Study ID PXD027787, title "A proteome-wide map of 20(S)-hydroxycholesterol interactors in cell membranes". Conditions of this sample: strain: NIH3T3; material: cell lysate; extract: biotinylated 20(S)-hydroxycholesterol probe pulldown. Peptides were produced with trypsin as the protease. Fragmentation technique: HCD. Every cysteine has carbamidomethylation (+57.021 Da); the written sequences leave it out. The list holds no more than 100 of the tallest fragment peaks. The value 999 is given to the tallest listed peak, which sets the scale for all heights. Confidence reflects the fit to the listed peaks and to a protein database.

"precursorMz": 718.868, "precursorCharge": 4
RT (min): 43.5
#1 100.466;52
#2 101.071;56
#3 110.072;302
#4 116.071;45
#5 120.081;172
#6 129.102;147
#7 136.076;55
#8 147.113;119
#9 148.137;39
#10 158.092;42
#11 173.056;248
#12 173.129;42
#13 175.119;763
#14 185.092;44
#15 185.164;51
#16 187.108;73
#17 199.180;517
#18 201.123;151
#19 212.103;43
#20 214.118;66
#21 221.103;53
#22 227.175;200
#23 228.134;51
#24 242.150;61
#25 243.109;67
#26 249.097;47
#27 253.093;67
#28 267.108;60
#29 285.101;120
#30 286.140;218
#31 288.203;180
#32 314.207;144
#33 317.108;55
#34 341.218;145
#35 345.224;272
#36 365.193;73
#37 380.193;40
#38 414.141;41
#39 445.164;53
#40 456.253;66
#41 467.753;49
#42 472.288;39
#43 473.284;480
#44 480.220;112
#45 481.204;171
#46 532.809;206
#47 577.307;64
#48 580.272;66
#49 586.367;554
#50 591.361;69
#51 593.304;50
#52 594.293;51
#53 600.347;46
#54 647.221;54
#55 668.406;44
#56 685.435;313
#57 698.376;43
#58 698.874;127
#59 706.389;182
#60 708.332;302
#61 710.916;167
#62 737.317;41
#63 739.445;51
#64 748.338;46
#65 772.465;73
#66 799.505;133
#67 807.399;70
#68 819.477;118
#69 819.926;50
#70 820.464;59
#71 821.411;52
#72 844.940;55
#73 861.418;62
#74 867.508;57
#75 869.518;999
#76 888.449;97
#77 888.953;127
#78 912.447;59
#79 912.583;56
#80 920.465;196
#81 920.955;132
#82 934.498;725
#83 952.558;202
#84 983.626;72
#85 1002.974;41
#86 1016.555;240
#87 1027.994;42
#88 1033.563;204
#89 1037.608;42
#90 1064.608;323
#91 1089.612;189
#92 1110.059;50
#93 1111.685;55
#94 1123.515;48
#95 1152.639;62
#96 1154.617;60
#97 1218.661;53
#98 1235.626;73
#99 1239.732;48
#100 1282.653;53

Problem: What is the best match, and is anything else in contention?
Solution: LLNLHDLDVSDNQLEHM[Oxidation]PSVIQGLR
Reliability: 0.99

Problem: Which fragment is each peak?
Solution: y8 (869.518); y1 (175.119); b8 (934.498); y5 (586.367); a2 (199.180); y4 (473.284); y6 (685.435); immonium H (110.072); y3 (345.224); y9 (1016.555); b9 (1033.563); y9-CH4SO (952.558); b2 (227.175); y10-CH4SO (1089.612); b6 (706.389); y2 (288.203); internal-HDLD (481.204); b3 (341.218); internal-HM[Oxidation] (285.101); b7 (819.477); internal-NLHD (480.220); y7 (772.465); b11 (1235.626); internal-VS (187.108); internal-NLH (365.193); b5 (591.361); internal-HD (253.093); internal-NQ (243.109); y4-NH3 (456.253); y10^2 (577.307); internal-QL (242.150); internal-EH (267.108); immonium Q (101.071); internal-SDN (317.108); y11 (1282.653); y11-CH4SO (1218.661); internal-LN (228.134); b8^2 (467.753); internal-EH-H2O (249.097); y6-NH3 (668.406); internal-PS (185.092); y12^2 (698.376); y1-NH3 (158.092); internal-EHM[Oxidation] (414.141); internal-LEH (380.193)

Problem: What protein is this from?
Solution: Vasorin (Vasn, Q9CZT5), residues 216 to 240.

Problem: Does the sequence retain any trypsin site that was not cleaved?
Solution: It has none.